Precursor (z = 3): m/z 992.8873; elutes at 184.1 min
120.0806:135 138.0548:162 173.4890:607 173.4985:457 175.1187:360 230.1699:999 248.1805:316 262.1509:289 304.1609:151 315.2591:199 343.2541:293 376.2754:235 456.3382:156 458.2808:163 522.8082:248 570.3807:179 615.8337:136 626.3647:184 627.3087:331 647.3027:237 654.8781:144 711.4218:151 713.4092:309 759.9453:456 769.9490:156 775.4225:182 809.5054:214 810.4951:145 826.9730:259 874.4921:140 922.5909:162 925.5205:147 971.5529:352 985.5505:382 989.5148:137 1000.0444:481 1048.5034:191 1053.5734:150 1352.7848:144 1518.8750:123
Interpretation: (+229.16)-K(+100.02)M(+15.99)GLVDQLVEPLGPGLK(+229.16)PPEER
P(correct): 90%
Formula: C127[13C]8H224N30[15N]2O40S
Observed mass: 2975.640 Da
Stretches of unproven order: M2-L4, Q7-L8, V9-E10, P14-K17, P18-E20
Peak identities:
mz,ion
175.1187,y1
230.1699,cleaved tag
304.1609,y2
458.2808,b1
615.8337,b8^2
626.3647,y9^2
627.3087,y5
654.8781,y10^2
711.4218,y11^2
759.9453,y12^2
775.4225,b4
810.4951,b5-64
874.4921,b5
925.5205,b6-64
971.5529,precursor-64^3
989.5148,b6
1053.5734,b7-64
1518.8750,y12

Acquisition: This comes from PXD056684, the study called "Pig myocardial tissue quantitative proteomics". Origin (species): Sus scrofa domesticus. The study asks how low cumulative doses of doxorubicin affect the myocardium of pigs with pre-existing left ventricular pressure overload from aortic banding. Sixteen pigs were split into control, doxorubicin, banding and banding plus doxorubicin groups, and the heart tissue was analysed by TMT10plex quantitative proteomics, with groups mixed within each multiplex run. Protein cleavage by trypsin. The instrument in this experiment was Orbitrap Fusion; ions were fragmented by HCD.